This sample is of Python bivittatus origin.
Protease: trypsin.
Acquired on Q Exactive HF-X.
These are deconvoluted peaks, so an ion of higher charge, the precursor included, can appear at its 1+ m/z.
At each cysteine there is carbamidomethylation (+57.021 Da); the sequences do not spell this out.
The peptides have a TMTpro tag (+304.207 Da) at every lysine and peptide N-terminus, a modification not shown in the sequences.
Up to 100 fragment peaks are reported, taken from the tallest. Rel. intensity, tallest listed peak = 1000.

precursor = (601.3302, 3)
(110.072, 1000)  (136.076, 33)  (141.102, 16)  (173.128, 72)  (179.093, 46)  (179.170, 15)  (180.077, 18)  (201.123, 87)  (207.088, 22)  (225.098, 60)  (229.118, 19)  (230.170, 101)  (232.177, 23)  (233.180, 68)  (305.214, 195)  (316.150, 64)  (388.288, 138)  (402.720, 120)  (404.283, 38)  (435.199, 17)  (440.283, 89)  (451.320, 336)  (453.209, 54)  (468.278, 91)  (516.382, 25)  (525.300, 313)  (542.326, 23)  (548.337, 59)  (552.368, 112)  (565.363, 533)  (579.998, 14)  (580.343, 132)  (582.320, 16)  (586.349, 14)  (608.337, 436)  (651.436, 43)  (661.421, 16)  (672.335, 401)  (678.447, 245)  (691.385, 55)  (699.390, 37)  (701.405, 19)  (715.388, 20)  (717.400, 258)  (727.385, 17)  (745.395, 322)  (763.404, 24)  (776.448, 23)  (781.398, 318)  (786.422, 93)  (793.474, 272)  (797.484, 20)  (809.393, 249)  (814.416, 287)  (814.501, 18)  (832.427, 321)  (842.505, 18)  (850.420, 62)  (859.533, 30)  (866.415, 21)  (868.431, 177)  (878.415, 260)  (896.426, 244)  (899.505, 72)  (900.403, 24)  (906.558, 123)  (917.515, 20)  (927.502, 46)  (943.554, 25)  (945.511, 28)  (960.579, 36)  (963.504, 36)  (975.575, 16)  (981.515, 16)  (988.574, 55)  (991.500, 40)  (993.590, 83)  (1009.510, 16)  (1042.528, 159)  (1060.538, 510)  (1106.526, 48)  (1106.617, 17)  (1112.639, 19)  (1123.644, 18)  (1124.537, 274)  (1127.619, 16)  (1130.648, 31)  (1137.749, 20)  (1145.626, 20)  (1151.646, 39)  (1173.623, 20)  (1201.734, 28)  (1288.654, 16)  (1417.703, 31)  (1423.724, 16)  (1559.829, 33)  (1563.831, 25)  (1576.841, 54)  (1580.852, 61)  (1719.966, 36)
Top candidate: YGM[Oxidation]HSLDINK (99%)
Modified residues: oxidation on M3
Error: -0.1 ppm
Explained intensity: 73%
Bonds covered: 9 of 9
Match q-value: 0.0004
Observed mass: 1800.969 Da
Residues the ladder does not order: none
Fragment ions: 110.072 is imm(H); 565.363 is y2; 1060.538 is b7-CH4SO; 608.337 is b3-CH4SO; 672.335 is b3; 451.320 is y1; 745.395 is b4-CH4SO; 832.427 is b5-CH4SO; 781.398 is a4; 525.300 is b2; 1124.537 is b7; 793.474 is y4; 878.415 is b5-H2O; 809.393 is b4; 678.447 is y3; 896.426 is b5; 305.214 is tag ion; 868.431 is a5; 906.558 is y5; 468.278 is b1; 440.283 is a1; 201.123 is int SL; 993.590 is y6; 173.128 is int SL-CO; 316.150 is int SLD; 225.098 is int HS; 548.337 is y2-NH3; 453.209 is int HSLD; 1106.526 is b7-H2O; 991.500 is b6-H2O; 136.076 is imm(Y); 1130.648 is y7; 945.511 is b6-CH4SO; 776.448 is y4-NH3; 207.088 is int HS-H2O; 1173.623 is b8-CH4SO; 1112.639 is y7-H2O; 229.118 is int LD; 1009.510 is b6; 981.515 is a6; 661.421 is y3-NH3; 975.575 is y6-H2O; 579.998 is parent-CH4SO+++